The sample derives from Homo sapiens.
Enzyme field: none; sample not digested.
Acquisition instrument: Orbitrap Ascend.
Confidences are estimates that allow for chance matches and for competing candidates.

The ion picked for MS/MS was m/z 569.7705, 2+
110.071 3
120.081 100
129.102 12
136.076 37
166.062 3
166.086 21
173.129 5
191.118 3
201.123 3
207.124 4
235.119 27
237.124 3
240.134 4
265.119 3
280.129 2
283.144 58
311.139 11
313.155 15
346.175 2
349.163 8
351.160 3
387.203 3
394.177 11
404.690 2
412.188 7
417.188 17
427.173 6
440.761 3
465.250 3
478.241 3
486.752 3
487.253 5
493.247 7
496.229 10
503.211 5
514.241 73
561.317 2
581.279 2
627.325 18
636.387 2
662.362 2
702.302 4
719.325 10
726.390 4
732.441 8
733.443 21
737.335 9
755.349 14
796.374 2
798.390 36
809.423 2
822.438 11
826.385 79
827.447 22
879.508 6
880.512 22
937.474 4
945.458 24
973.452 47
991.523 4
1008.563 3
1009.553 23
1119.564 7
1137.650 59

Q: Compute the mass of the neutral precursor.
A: The m/z less the proton mass (1.00728), all multiplied by 2, is 1137.526 Da.

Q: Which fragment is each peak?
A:
m/z 120.081: Imm-F
m/z 136.076: Imm-Y
m/z 166.086: y1
m/z 313.155: y2
m/z 404.690: b7-H2O^2+
m/z 581.279: b4
m/z 737.335: b6-H2O
m/z 755.349: b6
m/z 798.390: a7
m/z 826.385: b7
m/z 945.458: a8
m/z 973.452: b8

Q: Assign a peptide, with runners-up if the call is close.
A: {"RYFNSSAFF": 0.99}
Likely also present: FYTVIPHNF, charge 2, m/z 569.29; its peaks: y2 280.129, b2 311.139, b3 412.188, y3 417.188, y4 514.241, y5 627.325, y6 726.390, y7 827.447